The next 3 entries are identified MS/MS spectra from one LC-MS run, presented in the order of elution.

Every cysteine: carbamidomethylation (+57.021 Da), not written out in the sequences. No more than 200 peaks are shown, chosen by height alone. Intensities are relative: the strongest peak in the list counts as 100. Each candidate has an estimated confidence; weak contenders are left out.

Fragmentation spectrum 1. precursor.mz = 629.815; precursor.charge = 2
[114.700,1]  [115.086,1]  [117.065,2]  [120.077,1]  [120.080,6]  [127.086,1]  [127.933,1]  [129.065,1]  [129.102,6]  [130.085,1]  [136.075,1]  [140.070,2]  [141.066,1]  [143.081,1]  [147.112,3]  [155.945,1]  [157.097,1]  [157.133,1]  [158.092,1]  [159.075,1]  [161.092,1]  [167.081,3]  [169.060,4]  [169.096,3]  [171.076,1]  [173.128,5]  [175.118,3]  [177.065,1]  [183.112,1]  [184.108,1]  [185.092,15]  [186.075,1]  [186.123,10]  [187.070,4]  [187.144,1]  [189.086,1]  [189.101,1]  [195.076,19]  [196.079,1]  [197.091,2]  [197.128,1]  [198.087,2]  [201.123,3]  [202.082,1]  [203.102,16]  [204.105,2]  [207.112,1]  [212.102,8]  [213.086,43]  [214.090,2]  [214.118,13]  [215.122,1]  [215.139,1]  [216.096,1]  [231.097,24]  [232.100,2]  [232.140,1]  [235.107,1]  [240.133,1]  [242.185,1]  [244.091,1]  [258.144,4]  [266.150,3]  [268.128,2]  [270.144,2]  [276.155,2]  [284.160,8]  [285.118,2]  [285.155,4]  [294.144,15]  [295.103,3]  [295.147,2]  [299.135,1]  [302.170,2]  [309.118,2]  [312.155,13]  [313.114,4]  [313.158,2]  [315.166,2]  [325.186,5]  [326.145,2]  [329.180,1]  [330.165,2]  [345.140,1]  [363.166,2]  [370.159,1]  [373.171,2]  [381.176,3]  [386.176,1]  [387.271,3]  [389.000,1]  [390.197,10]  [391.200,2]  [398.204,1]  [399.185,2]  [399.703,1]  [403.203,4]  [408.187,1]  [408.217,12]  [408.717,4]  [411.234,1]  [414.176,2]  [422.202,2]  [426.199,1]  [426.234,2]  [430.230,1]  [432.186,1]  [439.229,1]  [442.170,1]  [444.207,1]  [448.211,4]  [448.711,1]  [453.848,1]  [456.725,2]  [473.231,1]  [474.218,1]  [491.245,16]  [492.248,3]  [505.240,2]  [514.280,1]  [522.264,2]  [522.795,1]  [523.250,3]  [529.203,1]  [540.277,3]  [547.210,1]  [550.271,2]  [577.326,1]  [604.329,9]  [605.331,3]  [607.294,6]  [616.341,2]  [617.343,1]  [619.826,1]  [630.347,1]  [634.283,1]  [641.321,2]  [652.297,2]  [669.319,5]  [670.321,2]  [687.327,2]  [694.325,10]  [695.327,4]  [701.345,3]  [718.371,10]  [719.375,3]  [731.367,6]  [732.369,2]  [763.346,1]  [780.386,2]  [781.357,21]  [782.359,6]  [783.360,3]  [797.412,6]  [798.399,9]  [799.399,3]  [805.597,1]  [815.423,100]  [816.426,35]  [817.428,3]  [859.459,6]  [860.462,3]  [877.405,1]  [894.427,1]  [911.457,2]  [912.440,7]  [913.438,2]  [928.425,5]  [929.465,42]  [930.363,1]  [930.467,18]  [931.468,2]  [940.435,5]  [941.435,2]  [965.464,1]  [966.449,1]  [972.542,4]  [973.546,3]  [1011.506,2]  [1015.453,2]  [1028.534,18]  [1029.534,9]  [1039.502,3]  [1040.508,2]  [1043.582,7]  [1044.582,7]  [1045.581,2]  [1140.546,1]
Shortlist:
- [Acetyl]-STVNPNLTNEK	strong, 85%
Modified residues: acetylation on the N-terminus
Matched intensity: 64%
Precursor neutral mass: 1257.615 Da
Order not fixed by the main ion series: S1-T2
Identified fragments: y1 147.11, y2 276.16, y3 390.20, y4 491.25, y5 604.33, y6 718.37, y7 815.42, y7 2+ 408.22, y8 929.47, y9 1028.53, b2 231.10, b3 330.17, b4 444.21, y1-H2O 129.10, y1-NH3 130.09, y2-H2O 258.14, y3-NH3 373.17, y4-H2O 473.23, y4-NH3 474.22, y6-NH3 701.35, y7-H2O 797.41, y7-NH3 798.40, y7-NH3 2+ 399.70, y8-H2O 911.46, y8-NH3 912.44, y8-NH3 2+ 456.73, y9-NH3 1011.51, b2-H2O 213.09, b3-H2O 312.16, b4-H2O 426.20, b5-H2O 523.25, b9-H2O 965.46, b9-NH3 966.45, a2 203.10, a3 302.17, TV-CO internal 173.13, TV-H2O internal 183.11, NP-CO internal 184.11, VN-CO internal 186.12, LT-CO internal 187.14, LT-H2O internal 197.13, TN-H2O internal 198.09, TV internal 201.12, NP internal 212.10, VN internal 214.12, LT internal 215.14, TN internal 216.10, NE internal 244.09, TVN internal 315.17, PNL internal 325.19, NPN internal 326.15, NLT internal 329.18, TNE internal 345.14, PNLT internal 426.23, NPNL internal 439.23, PNLTN internal 540.28, PNLTNE internal 669.32, a2 isotope 204.11, b2-H2O isotope 214.09, VN internal isotope 215.12, b2 isotope 232.10, b3-H2O isotope 313.16, y3 isotope 391.20, y7 2+ isotope 408.72, y4 isotope 492.25, y5 isotope 605.33, PNLTNE internal isotope 670.32, y6 isotope 719.38, y7-NH3 isotope 799.40, y7 isotope 816.43, y7 2nd isotope 817.43, y8-NH3 isotope 913.44, y8 isotope 930.47, y8 2nd isotope 931.47, y9 isotope 1029.53

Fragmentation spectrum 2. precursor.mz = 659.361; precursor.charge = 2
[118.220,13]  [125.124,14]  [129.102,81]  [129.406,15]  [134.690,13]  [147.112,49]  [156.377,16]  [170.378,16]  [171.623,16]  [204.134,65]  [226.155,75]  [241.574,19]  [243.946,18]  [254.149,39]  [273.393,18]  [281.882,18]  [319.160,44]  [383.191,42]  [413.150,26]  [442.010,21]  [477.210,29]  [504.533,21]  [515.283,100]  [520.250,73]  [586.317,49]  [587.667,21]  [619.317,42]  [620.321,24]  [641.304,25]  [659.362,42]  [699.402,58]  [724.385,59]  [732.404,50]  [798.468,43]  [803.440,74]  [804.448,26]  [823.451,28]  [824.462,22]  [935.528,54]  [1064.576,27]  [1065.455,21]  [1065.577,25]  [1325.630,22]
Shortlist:
- [Delta:H(2)C(2)]-NIEHVLAPVDGK	strong, 90%
Modified residues: an acetaldehyde adduct on the N-terminus
Matched intensity: 70%
Precursor neutral mass: 1316.707 Da
Order not fixed by the main ion series: N1-I2, P8-V9
Identified fragments: y1 147.11, y2 204.13, y3 319.16, y5 515.28, y6 586.32, y7 699.40, y8 798.47, y9 935.53, y10 1064.58, b2 254.15, b3 383.19, b4 520.25, b5 619.32, b6 732.40, b7 803.44, y1-H2O 129.10, a2 226.16, precursor 2+ 659.36, b5 isotope 620.32, b7 isotope 804.45, y10 isotope 1065.58

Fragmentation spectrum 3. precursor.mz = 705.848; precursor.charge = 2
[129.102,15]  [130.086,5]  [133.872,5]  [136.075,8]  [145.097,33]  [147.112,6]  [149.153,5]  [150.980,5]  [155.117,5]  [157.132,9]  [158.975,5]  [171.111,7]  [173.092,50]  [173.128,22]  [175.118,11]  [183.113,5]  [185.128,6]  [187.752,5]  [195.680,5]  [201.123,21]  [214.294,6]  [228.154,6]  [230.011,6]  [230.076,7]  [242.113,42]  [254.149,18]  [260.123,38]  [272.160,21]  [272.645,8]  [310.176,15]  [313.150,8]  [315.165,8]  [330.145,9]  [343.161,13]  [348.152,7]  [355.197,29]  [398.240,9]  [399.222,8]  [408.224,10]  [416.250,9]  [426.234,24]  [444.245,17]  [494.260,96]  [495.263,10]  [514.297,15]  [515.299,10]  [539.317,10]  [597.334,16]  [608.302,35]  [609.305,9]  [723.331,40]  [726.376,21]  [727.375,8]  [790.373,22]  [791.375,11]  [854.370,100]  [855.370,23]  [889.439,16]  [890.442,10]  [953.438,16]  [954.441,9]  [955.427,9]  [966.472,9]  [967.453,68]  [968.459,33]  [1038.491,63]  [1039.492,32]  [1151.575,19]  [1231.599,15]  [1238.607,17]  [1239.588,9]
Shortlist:
- TASLAIMN[Deamidated]NPSYK	strong, 95%
- TASLAIMNN[Deamidated]PSYK	very weak, 5%
Modified residues: deamidation on N8
Matched intensity: 75%
Precursor neutral mass: 1409.681 Da
Order not fixed by the main ion series: T1-A2, P10-S11
Identified fragments (best match): y1 147.11, y2 310.18, y4 494.26, y5 608.30, y6 723.33, y7 854.37, y8 967.45, y9 1038.49, y10 1151.58, y11 1238.61, b2 173.09, b3 260.12, b5 444.25, y1-H2O 129.10, y1-NH3 130.09, b3-H2O 242.11, b4-H2O 355.20, b5-H2O 426.23, b6-H2O 539.32, a2 145.10, a5 416.25, LA-CO internal 157.13, SL-CO internal 173.13, SL-H2O internal 183.11, LA internal 185.13, SL internal 201.12, N[Deamidated]N internal 230.08, ASL-H2O internal 254.15, ASL internal 272.16, PSY-H2O internal 330.15, PSY internal 348.15, imm Y 136.08, y4 isotope 495.26, y5 isotope 609.31, y7 isotope 855.37, y8 isotope 968.46, y9 isotope 1039.49

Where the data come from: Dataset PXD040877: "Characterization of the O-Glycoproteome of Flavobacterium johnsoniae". Taxonomy: Flavobacterium johnsoniae UW101. Sample conditions: strain: UW101; extract: SDS-PAGE gel bands, trypsin digest. The protease here was trypsin. Which instrument? Orbitrap Fusion Lumos.